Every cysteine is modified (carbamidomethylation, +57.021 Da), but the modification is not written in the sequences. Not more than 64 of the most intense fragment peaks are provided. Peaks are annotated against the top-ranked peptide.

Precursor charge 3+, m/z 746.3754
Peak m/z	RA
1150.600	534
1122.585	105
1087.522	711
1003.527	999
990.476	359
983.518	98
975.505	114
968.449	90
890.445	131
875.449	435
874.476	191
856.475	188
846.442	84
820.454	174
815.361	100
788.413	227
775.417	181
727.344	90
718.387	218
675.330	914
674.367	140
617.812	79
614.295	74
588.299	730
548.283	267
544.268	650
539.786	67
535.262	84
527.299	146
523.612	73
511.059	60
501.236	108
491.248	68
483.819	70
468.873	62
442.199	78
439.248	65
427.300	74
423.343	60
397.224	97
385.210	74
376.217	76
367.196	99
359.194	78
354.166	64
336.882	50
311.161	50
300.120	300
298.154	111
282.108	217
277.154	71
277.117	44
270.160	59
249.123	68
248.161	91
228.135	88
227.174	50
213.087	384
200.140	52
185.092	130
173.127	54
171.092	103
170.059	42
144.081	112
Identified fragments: 248.16 is y2; 376.22 is y3; 491.25 is y4; 588.30 is y5; 675.33 is y6; 788.41 is y7; 875.45 is y8; 990.48 is y9; 1087.52 is y10; 544.27 is y10²⁺; 617.81 is y11²⁺; 277.15 is b2; 527.30 is b4; 674.37 is b5; 775.42 is b6; 874.48 is b7; 1003.53 is b8; 1150.60 is b9; 359.19 is y3-NH3; 535.26 is y10-H2O²⁺; 856.48 is b7-H2O; 185.09 is int(SP); 213.09 is int(PD); 249.12 is int(FT); 277.12 is int(EF); 282.11 is int(PDS-H2O); 300.12 is int(PDS); 385.21 is int(SLSP)
Peptide call: LYIHFTVEFPDSLSPDQTK (high)
Error: -0.4 ppm
Explained intensity: 71%
Cleavages seen: 15 of 18
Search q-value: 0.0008
Precursor neutral mass: 2236.104 Da

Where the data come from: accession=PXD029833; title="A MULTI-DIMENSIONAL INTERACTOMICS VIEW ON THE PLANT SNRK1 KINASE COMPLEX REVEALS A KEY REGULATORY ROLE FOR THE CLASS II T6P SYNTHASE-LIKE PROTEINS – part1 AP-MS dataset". This one is from Arabidopsis thaliana. The digest was prepared with trypsin.